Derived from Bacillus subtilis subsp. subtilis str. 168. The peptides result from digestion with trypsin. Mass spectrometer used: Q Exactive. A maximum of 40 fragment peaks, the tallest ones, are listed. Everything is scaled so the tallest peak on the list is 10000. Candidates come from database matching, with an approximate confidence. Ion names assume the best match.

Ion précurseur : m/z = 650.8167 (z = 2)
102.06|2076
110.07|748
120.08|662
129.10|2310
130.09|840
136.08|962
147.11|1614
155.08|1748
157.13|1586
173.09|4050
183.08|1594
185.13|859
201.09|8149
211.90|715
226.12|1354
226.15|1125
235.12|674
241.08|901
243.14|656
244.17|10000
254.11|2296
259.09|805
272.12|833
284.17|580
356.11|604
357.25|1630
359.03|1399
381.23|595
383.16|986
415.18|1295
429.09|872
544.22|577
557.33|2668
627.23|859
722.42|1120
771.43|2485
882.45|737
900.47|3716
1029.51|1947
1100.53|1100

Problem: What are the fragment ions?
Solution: {"y1": 147.11, "y2": 244.17, "y3": 357.25, "y5": 557.33, "y7": 771.43, "y8": 900.47, "y9": 1029.51, "b2": 201.09, "b3": 272.12, "y1-H2O": 129.10, "y1-NH3": 130.09, "y2-H2O": 226.15, "y8-H2O": 882.45, "b2-H2O": 183.08, "b3-H2O": 254.11, "b4-H2O": 383.16, "b6-H2O": 627.23, "a1": 102.06, "a2": 173.09, "EE-H2O internal": 241.08, "EI internal": 243.14, "EE internal": 259.09, "EDVA internal": 415.18}

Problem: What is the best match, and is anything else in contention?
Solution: EAAEEDVAEIPK, 99%

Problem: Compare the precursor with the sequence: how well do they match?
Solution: Computed m/z 650.8170, giving -0.4 ppm error.